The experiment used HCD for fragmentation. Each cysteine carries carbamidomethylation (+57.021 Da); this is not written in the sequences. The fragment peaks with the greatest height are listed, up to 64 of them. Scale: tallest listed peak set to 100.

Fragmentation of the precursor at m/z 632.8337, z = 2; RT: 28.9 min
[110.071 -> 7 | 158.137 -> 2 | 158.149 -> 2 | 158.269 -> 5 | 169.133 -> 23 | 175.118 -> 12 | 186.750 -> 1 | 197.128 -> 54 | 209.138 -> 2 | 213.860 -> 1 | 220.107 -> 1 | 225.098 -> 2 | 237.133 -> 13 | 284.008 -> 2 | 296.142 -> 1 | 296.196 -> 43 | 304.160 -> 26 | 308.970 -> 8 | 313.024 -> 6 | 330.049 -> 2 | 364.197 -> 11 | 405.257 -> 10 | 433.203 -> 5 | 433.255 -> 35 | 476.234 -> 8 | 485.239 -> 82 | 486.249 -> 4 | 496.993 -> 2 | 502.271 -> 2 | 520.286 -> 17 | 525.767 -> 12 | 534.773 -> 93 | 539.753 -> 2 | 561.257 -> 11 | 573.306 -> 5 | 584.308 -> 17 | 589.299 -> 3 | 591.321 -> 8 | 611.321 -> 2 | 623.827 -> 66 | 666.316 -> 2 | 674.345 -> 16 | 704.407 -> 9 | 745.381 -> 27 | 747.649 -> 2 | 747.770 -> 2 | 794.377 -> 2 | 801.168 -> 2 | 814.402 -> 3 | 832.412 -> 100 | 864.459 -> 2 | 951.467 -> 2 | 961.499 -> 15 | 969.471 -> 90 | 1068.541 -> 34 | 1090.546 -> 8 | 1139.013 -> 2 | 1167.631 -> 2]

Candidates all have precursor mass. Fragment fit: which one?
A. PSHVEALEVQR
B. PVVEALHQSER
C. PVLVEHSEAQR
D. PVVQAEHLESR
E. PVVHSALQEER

PVVHSALQEER, choice E. b and y ions with a match: 4 for A, 12 for B, 7 for C, 11 for D and 20 for E.

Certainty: 99%
Fragment annotation: 110.071 -> Imm-H | 169.133 -> a2 | 175.118 -> y1 | 197.128 -> b2 | 209.138 -> int(VH-CO) | 225.098 -> int(HS) | 237.133 -> int(VH) | 296.196 -> b3 | 304.160 -> y2 | 405.257 -> a4 | 433.203 -> y3 | 433.255 -> b4 | 476.234 -> y8-H2O(2+) | 485.239 -> y8(2+) | 502.271 -> b5-H2O | 520.286 -> b5 | 525.767 -> y9-H2O(2+) | 534.773 -> y9(2+) | 561.257 -> y4 | 584.308 -> y10(2+) | 591.321 -> b6 | 623.827 -> precursor-H2O(2+) | 674.345 -> y5 | 704.407 -> b7 | 745.381 -> y6 | 814.402 -> y7-H2O | 832.412 -> y7 | 951.467 -> y8-H2O | 961.499 -> b9 | 969.471 -> y8 | 1068.541 -> y9 | 1090.546 -> b10